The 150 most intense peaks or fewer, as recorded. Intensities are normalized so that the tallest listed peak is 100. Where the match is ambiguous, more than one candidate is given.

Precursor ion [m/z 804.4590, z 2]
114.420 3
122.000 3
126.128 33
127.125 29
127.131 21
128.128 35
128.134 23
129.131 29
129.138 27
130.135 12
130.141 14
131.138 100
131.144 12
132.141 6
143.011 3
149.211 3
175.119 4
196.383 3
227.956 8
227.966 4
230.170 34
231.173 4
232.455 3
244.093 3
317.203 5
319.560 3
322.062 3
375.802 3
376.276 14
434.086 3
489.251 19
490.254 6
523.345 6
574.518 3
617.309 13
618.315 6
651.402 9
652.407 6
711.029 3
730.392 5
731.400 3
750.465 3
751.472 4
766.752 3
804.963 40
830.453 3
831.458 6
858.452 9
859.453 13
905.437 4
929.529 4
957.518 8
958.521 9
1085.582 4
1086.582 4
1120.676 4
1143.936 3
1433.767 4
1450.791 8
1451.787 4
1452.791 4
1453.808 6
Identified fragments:
reporter ion	126.128
reporter ion	127.125
reporter ion	127.131
reporter ion	128.128
reporter ion	128.134
reporter ion	129.131
reporter ion	129.138
reporter ion	130.135
reporter ion	130.141
reporter ion	131.138
reporter ion	131.144
reporter ion M+1	132.141
whole tag	230.170
whole tag M+1	231.173
b(1)	317.203
y(1)	376.276
b(3)	489.251
b(3) M+1	490.254
y(2)	523.345
b(4)	617.309
b(4) M+1	618.315
y(3)	651.402
y(3) M+1	652.407
b(5)	730.392
b(5) M+1	731.400
y(4)	750.465
a(6)	830.453
b(6)	858.452
a(7)	929.529
b(7)	957.518
b(8)	1085.582
b(8) M+1	1086.582
First choice: (tmt)-SGDQLQVQFK(tmt), probability 0.99
PTMs: a TMT 6/10/11-plex tag on the N-terminus and a TMT 6/10/11-plex tag on K10 | Monoisotopic mass: 1606.9085 Da | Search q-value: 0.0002 | Precursor neutral mass: 1606.903 Da | Residues whose order the peaks leave open: G2-D3

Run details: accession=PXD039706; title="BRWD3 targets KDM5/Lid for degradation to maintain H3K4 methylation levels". Derived from Drosophila melanogaster. 18-24 h embryos lysed in NP40 buffer; anti-HA magnetic bead IP; methanol/chloroform precipitation, trypsin digestion, TMT10plex labelling, pooled; MudPIT (C18/SCX) nanoLC-MS/MS with data-dependent HCD on Orbitrap. Sample details: material: embryos; time: 18-24 h after egg laying; extract: anti-HA immunoprecipitation; mixed conditions: BRWD3-HA IP and Oregon-R control IP, 3 replicates each. Protease for the digest: trypsin. Recorded with HCD fragmentation (instrument: Orbitrap Fusion).